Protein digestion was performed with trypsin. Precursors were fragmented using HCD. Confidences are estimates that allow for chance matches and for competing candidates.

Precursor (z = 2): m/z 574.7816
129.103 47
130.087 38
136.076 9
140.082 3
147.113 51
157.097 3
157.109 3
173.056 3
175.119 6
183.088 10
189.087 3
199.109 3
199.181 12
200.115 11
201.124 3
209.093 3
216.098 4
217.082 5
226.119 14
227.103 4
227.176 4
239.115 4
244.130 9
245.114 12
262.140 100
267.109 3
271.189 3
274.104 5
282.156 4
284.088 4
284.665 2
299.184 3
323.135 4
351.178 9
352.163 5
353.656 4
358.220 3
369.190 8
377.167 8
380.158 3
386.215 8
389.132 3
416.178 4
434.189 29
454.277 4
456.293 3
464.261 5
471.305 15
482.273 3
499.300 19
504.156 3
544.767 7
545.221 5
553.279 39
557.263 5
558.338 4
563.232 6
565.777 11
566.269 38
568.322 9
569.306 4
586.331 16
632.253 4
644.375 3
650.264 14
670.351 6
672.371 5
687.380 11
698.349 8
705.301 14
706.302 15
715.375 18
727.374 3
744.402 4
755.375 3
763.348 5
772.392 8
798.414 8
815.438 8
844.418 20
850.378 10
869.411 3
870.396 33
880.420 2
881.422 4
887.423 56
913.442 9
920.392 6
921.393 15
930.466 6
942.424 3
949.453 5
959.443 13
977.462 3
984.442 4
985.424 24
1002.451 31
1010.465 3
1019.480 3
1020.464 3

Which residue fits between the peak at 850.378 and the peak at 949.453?
The difference is 99.075, which corresponds to valine (V), residue mass 99.068.

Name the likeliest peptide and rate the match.
(carb)-RVSISEGDDK
ID confidence: high

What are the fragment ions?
{"y2": 262.140, "b8": 887.423, "y1": 147.113, "y1-H2O": 129.103, "p-NH3 2+": 566.269, "y1-NH3": 130.087, "b8-NH3": 870.396, "b9": 1002.451, "y4": 434.189, "b9-NH3": 985.424, "b4": 499.300, "b6": 715.375, "b5": 586.331, "a4": 471.305, "y6": 650.264, "y2-NH3": 245.114, "b1": 200.115, "a6": 687.380, "p-H2O 2+": 565.777, "y8": 850.378, "y2-H2O": 244.130, "b5-H2O": 568.322, "b3-NH3": 369.190, "b3": 386.215, "y3": 377.167, "b6-NH3": 698.349, "b7": 772.392, "y5": 563.232, "y7": 763.348, "y5-H2O": 545.221, "internal SE": 217.082, "y9": 949.453, "internal SEG": 274.104, "b5-NH3": 569.306, "a5": 558.338, "a7": 744.402, "y4-H2O": 416.178, "b9-H2O": 984.442, "b2-NH3": 282.156, "y6-H2O": 632.253, "internal SEGD": 389.132, "a2": 271.189, "b4-NH3": 482.273, "b8-H2O": 869.411, "b2": 299.184, "internal GD": 173.056, "a3": 358.220, "b7-NH3": 755.375, "internal SI": 201.124, "internal SE-CO": 189.087, "b5-H2O 2+": 284.665}

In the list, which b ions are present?
b1, b2, b3, b4, b5, b6, b7, b8 and b9.

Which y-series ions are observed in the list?
y1, y2, y3, y4, y5, y6, y7, y8 and y9.

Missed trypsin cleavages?
1 missed, following R1.

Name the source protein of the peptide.
rRNA 2'-O-methyltransferase fibrillarin (FBL, P22087), residues 122 to 131.